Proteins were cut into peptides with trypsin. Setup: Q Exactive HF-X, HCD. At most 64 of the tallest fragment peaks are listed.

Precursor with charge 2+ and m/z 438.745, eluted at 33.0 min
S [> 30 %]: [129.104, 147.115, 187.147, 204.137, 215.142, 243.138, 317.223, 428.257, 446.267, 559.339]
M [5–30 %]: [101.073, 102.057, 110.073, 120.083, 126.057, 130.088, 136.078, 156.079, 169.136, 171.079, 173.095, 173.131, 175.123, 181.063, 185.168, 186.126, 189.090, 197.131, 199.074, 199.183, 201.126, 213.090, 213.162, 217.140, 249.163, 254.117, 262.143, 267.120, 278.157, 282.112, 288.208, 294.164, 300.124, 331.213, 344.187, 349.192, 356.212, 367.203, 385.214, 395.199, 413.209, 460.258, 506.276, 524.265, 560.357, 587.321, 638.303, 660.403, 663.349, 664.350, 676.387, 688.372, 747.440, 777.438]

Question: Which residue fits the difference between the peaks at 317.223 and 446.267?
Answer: Between the peaks lies a gap of 129.044, matching glutamate (E), for which the residue mass is 129.043.

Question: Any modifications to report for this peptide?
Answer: No modification to report.

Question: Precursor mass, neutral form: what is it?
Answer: M = (m/z − 1.00728) × 2 = 875.475 Da.

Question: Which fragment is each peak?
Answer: 147.115 [y1+], 204.137 [y2+], 317.223 [y3+], 446.267 [y4+], 660.403 [y6+], 747.440 [y7+], 129.104 [y1-H2O+], 130.088 [y1-NH3+], 186.126 [y2-H2O+], 428.257 [y4-H2O+], 199.074 [b2-H2O+], 300.124 [b3-H2O+], 413.209 [b4-H2O+], 102.057 [a1+], 189.090 [a2+], 344.187 [TIE internal]

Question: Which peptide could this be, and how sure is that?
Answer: ESTIEIGK
Reliability: 99%

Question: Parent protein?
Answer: Polar amino acid ABC transporter ATP-binding protein (CKN69_11550, A0A7Z8G424, Carnobacterium divergens), residues 181 to 188 (not unique: other genes encoding it, 1).

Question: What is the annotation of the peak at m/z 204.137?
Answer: Assignment for m/z 204.137: y2+, i.e. the last 2 residues (GK), charge 1+.

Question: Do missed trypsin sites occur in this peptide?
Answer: None were missed.